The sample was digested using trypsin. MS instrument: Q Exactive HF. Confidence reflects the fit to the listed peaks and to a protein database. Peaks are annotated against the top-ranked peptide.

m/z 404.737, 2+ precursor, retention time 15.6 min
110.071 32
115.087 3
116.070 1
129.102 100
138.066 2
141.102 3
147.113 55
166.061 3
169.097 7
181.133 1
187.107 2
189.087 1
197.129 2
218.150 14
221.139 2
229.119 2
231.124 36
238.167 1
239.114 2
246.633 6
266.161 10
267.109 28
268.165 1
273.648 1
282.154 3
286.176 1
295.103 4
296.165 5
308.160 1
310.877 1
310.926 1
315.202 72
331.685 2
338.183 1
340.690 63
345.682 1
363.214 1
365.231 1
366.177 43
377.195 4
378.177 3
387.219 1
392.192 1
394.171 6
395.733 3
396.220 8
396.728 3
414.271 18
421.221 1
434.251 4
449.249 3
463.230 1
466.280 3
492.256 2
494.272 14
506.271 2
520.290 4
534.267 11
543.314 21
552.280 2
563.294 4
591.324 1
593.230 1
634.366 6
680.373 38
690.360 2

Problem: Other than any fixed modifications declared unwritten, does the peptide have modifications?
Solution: No.

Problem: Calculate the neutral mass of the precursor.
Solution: Mass (neutral) 807.459 Da, computed as (m/z − 1.00728) × 2.

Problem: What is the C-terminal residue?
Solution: Lysine, K.

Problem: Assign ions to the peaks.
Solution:
147.11 y1
218.15 y2
315.20 y3
414.27 y4
543.31 y5
680.37 y6
340.69 y6++
266.16 b2
494.27 b4
591.32 b5
296.17 b5++
331.69 b6++
129.10 y1-H2O
377.20 b3-H2O
378.18 b3-NH3
238.17 a2
466.28 a4
395.73 p-H2O++
396.22 p-NH3++
141.10 internal PA-CO
169.10 internal PA
197.13 internal VP
229.12 internal EV
239.11 internal HE-CO
267.11 internal HE
268.17 internal VPA
366.18 internal HEV
463.23 internal HEVP
110.07 H immonium

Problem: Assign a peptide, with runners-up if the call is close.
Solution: KHEVPAK (0.99)

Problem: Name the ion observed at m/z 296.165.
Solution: The m/z 296.165 peak is b5++, meaning the first 5 residues (KHEVP), charge 2+.

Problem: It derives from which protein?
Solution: Prosaposin (PSAP, P07602), residues 304 to 310.

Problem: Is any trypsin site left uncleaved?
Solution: No cut occurred after K1, so the count is 1.